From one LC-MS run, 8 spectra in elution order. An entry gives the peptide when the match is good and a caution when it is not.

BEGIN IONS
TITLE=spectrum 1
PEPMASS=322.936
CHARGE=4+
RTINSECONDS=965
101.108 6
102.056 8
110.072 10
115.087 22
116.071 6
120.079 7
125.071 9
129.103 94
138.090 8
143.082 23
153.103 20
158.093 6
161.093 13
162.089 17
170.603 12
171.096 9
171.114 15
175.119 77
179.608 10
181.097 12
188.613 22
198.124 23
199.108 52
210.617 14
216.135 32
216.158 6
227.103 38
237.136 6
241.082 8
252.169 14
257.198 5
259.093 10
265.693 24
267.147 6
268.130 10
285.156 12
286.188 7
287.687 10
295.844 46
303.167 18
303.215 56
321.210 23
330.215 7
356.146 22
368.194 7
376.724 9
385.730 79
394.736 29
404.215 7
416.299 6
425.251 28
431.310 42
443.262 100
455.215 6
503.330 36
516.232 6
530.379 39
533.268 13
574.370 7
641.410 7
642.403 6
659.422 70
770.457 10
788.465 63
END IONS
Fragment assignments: 443.262 -> y7^2+ | 385.730 -> y6-H2O^2+ | 175.119 -> y1 | 659.422 -> y5 | 788.465 -> y6 | 303.215 -> y2 | 199.108 -> b2-NH3 | 295.844 -> y7^3+ | 431.310 -> y3 | 530.379 -> y4 | 227.103 -> int. PE | 216.135 -> b2 | 394.736 -> y6^2+ | 265.693 -> y4^2+ | 321.210 -> y5-H2O^2+ | 198.124 -> b2-H2O | 143.082 -> b3-H2O^2+ | 356.146 -> int. PEE | 303.167 -> b3 | 285.156 -> b3-H2O | 770.457 -> y6-H2O | 259.093 -> int. EE | 241.082 -> int. EE-H2O | 102.056 -> immonium E | 641.410 -> y5-H2O | 330.215 -> y5^2+ | 286.188 -> y2-NH3 | 404.215 -> b4 | 101.108 -> a1 | 158.093 -> y1-NH3 | 455.215 -> int. PEEV | 216.158 -> y3^2+ | 257.198 -> int. KK
Call: KSSTPEEVKKR [0.99]

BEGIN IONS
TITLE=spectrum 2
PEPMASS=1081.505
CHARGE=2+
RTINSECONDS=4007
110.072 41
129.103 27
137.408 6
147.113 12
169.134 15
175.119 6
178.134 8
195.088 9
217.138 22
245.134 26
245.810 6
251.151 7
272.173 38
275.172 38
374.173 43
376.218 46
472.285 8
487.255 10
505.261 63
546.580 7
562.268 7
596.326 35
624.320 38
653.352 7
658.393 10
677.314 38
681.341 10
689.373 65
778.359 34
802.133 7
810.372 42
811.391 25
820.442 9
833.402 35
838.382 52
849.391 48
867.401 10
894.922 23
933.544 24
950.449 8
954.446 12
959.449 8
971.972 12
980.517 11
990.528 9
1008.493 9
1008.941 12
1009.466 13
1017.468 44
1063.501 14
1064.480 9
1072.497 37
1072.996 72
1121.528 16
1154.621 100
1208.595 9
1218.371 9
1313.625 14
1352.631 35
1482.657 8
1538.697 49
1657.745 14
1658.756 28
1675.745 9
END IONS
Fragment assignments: 1072.996 -> precursor-NH3^2+ | 505.261 -> y5 | 838.382 -> y18^2+ | 1538.697 -> y17 | 849.391 -> y9 | 376.218 -> y4 | 1017.468 -> y11-NH3 | 374.173 -> b3 | 810.372 -> b7 | 110.072 -> immonium H | 677.314 -> y7 | 624.320 -> b5 | 275.172 -> y3 | 1072.497 -> precursor-H2O^2+ | 1352.631 -> y15 | 596.326 -> a5 | 778.359 -> y8 | 1658.756 -> y18-NH3 | 129.103 -> y1-H2O | 245.134 -> b2 | 894.922 -> y19^2+ | 217.138 -> a2 | 1121.528 -> y12 | 1313.625 -> b13 | 1657.745 -> b17 | 954.446 -> b9 | 147.113 -> y1 | 487.255 -> b4 | 867.401 -> b8 | 681.341 -> b6 | 1675.745 -> y18 | 195.088 -> int. HG | 1208.595 -> y13 | 959.449 -> y20^2+ | 950.449 -> y20-H2O^2+ | 251.151 -> int. LH
Call: LMELHGEGSSSGKATGDETGAK [0.99]

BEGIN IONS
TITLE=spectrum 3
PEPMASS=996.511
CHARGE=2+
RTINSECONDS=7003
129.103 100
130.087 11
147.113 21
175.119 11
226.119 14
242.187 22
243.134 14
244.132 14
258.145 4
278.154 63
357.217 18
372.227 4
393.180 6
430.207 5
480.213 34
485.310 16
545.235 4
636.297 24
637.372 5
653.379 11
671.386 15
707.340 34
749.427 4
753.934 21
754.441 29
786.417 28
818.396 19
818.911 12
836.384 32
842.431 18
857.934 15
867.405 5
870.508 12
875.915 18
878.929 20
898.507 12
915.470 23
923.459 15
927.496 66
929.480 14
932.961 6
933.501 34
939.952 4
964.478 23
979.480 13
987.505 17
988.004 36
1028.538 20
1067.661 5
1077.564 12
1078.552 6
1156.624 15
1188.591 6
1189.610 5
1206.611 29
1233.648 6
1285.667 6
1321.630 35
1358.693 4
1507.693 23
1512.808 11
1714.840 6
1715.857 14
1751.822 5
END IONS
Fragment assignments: 129.103 -> y1-H2O | 278.154 -> y2 | 988.004 -> precursor-NH3^2+ | 1321.630 -> y12 | 480.213 -> y4 | 707.340 -> y7 | 836.384 -> y8 | 1206.611 -> y11 | 786.417 -> b6 | 636.297 -> y6 | 915.470 -> b7 | 1507.693 -> y13 | 964.478 -> y9 | 242.187 -> b2 | 147.113 -> y1 | 1028.538 -> b8 | 818.396 -> y14^2+ | 875.915 -> y15^2+ | 357.217 -> b3 | 987.505 -> precursor-H2O^2+ | 485.310 -> b4 | 671.386 -> b5 | 1156.624 -> b9 | 923.459 -> b16^2+ | 857.934 -> b15^2+ | 244.132 -> int. KD | 243.134 -> int. EL | 1077.564 -> y10 | 130.087 -> y1-NH3 | 653.379 -> b5-H2O | 1512.808 -> b13 | 1285.667 -> b10 | 1188.591 -> y11-H2O | 1714.840 -> b15 | 393.180 -> y3 | 867.405 -> y15-NH3^2+ | 430.207 -> int. DKW | 545.235 -> int. DKWD | 939.952 -> y16^2+ | 372.227 -> int. KDK | 258.145 -> int. KE
Call: LKDKWDELKEAGVSDMK [0.99]

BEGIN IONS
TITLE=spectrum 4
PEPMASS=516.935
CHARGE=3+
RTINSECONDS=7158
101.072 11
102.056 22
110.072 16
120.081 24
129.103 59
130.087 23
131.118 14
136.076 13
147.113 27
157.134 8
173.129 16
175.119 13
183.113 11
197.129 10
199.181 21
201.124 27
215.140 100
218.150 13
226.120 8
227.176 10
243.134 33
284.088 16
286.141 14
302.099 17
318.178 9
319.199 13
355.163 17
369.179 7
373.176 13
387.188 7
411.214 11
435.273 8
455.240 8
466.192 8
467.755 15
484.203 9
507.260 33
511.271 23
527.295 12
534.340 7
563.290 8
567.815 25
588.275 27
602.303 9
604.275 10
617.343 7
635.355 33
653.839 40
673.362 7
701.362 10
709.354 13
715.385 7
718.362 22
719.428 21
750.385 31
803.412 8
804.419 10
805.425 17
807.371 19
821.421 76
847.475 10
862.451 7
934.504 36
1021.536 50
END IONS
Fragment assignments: 215.140 -> a2 | 821.421 -> y8 | 129.103 -> y1-H2O | 1021.536 -> y10 | 653.839 -> y13^2+ | 934.504 -> y9 | 243.134 -> b2 | 635.355 -> y6 | 507.260 -> y5 | 750.385 -> y7 | 147.113 -> y1 | 201.124 -> y2-NH3 | 567.815 -> y11^2+ | 130.087 -> y1-NH3 | 511.271 -> y10^2+ | 718.362 -> y14^2+ | 102.056 -> immonium E | 302.099 -> int. EGD | 284.088 -> int. EGD-H2O | 467.755 -> y9^2+ | 286.141 -> int. GDL | 709.354 -> y14-H2O^2+ | 218.150 -> y2 | 319.199 -> y3 | 411.214 -> y8^2+ | 318.178 -> y6^2+ | 803.412 -> y8-H2O | 387.188 -> int. SLAD | 617.343 -> y6-H2O
Call: LEGDLSLADKGMTAK [0.99]

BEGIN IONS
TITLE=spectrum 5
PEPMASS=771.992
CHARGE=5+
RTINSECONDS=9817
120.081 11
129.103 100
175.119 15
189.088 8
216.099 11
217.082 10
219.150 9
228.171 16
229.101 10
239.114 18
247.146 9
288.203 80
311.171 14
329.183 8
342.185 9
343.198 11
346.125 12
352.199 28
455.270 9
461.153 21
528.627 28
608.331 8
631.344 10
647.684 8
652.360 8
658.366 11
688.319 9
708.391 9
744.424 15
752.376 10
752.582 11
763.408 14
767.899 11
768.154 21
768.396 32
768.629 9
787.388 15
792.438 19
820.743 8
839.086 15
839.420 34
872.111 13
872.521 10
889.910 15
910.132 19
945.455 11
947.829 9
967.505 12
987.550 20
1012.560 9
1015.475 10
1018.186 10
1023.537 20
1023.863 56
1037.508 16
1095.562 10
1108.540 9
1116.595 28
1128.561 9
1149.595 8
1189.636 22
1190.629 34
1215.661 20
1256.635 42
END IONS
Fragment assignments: 1023.863 -> y27^3+ | 839.420 -> y22^3+ | 768.396 -> precursor-H2O^5+ | 528.627 -> y14^3+ | 461.153 -> int. DTED | 792.438 -> y14^2+ | 910.132 -> y24^3+ | 228.171 -> b2 | 787.388 -> b7 | 175.119 -> y1 | 346.125 -> int. DTE | 658.366 -> y6 | 343.198 -> b3 | 1015.475 -> b9 | 455.270 -> int. PMIL | 1108.540 -> y19^2+ | 1128.561 -> b10 | 688.319 -> b6 | 342.185 -> int. PMI | 947.829 -> y25^3+ | 647.684 -> y17^3+
Call: VKDTEDVPMILVGN(deam)KC(cam)DLEDERVVGKEQGQNLAR [0.70]; or VKDTEDVPMILVGNKC(cam)DLEDERVVGKEQGQNLAR isolated at M+1 [0.20]
Either deamidation, or the instrument picked a heavier isotope.

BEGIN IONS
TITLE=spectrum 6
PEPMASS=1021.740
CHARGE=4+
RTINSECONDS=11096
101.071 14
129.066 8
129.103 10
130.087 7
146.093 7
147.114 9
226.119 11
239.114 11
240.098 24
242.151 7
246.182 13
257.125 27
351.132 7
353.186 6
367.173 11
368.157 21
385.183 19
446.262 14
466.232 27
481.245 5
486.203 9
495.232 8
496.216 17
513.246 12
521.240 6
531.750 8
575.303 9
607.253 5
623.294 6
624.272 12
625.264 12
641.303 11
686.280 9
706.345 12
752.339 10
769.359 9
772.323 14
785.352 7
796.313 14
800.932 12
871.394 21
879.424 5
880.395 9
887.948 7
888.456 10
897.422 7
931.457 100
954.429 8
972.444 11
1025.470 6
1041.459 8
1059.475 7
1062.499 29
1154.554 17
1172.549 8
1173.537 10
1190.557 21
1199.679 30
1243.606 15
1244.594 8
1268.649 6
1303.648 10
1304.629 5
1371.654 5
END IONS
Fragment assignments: 931.457 -> y8 | 1062.499 -> y9 | 466.232 -> y8^2+ | 257.125 -> int. QQ | 240.098 -> b4-NH3^2+ | 1190.557 -> y10 | 871.394 -> b7 | 385.183 -> int. QQQ | 496.216 -> b4 | 1154.554 -> b10-H2O | 1243.606 -> b11 | 101.071 -> immonium Q | 446.262 -> y4 | 772.323 -> b6 | 246.182 -> y2 | 625.264 -> b5 | 513.246 -> int. QQQQ | 706.345 -> y6 | 226.119 -> int. PQ | 972.444 -> b8 | 367.173 -> b3 | 1303.648 -> y11 | 129.103 -> y1-H2O | 1173.537 -> y10-NH3 | 575.303 -> y5 | 486.203 -> int. PQME | 147.114 -> y1 | 686.280 -> int. PQMEAE | 1041.459 -> b9-H2O | 531.750 -> y9^2+ | 954.429 -> b8-H2O | 1059.475 -> b9 | 242.151 -> int. QL | 130.087 -> y1-NH3 | 521.240 -> b9-H2O^2+ | 607.253 -> b5-H2O | 1371.654 -> b12
Call: TQHEEFVTSLAQQQQQQQQQQQQLQMPQMEAEVK isolated at M+1 [0.90]

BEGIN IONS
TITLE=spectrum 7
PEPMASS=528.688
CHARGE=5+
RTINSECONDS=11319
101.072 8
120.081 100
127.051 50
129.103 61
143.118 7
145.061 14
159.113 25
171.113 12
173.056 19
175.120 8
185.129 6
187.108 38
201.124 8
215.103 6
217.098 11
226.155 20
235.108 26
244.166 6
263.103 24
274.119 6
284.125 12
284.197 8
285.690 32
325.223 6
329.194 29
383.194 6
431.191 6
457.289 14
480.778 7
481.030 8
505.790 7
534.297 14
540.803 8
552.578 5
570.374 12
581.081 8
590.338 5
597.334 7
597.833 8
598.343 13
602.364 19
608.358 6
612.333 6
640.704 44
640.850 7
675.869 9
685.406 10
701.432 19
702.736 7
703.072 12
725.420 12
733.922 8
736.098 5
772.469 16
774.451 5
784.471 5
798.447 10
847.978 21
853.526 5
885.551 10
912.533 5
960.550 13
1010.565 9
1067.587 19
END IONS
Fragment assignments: 120.081 -> immonium F | 640.704 -> y18^3+ | 187.108 -> int. VS | 285.690 -> y5^2+ | 329.194 -> y3 | 235.108 -> int. DF-CO | 159.113 -> int. VS-CO | 263.103 -> int. DF | 847.978 -> y16^2+ | 226.155 -> int. PK | 1067.587 -> y10 | 173.056 -> b2 | 457.289 -> y4 | 145.061 -> a2 | 534.297 -> y10^2+ | 960.550 -> y18^2+ | 598.343 -> y11^2+ | 284.125 -> int. GPE | 703.072 -> y20^3+ iso1 | 570.374 -> y5 | 798.447 -> y15^2+ | 685.406 -> y6 | 1010.565 -> y9 | 733.922 -> y14^2+ | 175.120 -> y1 | 505.790 -> y9^2+ | 702.736 -> y20^3+ | 325.223 -> int. VPK | 215.103 -> int. DV | 608.358 -> y17^3+ | 383.194 -> int. GPEV | 612.333 -> int. PKVEGT | 784.471 -> y7
Call: GDFDVSVPKVEGTLKGPEVDLKGPR [0.99]

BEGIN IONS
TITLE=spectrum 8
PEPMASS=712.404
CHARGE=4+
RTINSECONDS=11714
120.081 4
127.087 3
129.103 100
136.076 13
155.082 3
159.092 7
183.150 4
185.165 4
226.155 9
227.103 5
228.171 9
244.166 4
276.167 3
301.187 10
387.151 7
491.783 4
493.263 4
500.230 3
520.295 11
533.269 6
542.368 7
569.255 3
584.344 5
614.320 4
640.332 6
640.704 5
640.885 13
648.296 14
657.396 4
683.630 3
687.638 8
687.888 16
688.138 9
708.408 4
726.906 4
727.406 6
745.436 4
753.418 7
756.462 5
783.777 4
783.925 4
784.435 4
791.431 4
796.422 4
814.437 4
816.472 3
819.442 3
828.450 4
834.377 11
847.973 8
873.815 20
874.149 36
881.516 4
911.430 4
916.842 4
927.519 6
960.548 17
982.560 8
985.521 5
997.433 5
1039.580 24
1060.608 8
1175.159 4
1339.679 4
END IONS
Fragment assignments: 129.103 -> y1-H2O | 874.149 -> y25^3+ iso1 | 1039.580 -> y10 | 873.815 -> y25^3+ | 960.548 -> y18^2+ | 687.888 -> y26^4+ iso1 | 640.885 -> y12^2+ | 520.295 -> y10^2+ | 301.187 -> y3 | 226.155 -> y2-H2O | 688.138 -> y26^4+ iso2 | 228.171 -> b2 | 687.638 -> y26^4+ | 982.560 -> y9 | 1060.608 -> y20^2+ | 847.973 -> y16^2+ | 387.151 -> int. GDVD | 542.368 -> y5 | 727.406 -> b7 | 927.519 -> b9 | 640.332 -> int. PKLEGD | 756.462 -> y7 | 640.704 -> y18^3+ | 584.344 -> y11^2+ | 791.431 -> y15^2+ | 796.422 -> b8-H2O | 491.783 -> y9^2+ | 657.396 -> y6 | 614.320 -> b6 | 783.925 -> b15^2+ | 244.166 -> y2 | 726.906 -> y14^2+ | 814.437 -> b8 | 816.472 -> y23^3+
Call: VKGDVDISLPKLEGDLKGPEVDIKGPK [0.99]
Likely interfering peptide: APWIEQEGPEYWDQETR, charge 3, m/z 711.99; its peaks: 276.167 -> y2 | 533.269 -> y4 | 648.296 -> y5 | 834.377 -> y6 | 911.430 -> b8

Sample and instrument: Taxon: Homo sapiens. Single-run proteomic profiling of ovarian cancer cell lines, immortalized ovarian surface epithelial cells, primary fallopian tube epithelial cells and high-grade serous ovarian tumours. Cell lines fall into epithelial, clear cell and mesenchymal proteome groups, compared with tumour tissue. Conditions of this sample: material: cell line; strain: PEO1. Enzyme used for proteolysis: trypsin. Note that fragmentation was by HCD.